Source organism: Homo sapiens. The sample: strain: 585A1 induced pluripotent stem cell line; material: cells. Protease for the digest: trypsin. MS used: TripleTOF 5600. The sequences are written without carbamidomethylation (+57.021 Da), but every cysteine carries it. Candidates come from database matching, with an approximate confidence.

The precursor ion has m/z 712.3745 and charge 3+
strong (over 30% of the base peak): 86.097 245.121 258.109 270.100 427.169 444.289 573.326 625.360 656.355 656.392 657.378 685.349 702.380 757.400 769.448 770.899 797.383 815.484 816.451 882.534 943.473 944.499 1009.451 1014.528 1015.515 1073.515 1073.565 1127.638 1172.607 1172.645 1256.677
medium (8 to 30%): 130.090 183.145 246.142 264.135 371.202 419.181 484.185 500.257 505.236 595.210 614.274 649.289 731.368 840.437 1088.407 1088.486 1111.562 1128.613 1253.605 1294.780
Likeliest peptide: QYIWYSPAPFLLPDGLVR - 0.60
Observed mass: 2134.102 Da
Identified fragments: 86.097 imm L/I, 264.135 a2, 444.289 y4, 769.448 y7, 882.534 y8, 1253.605 b10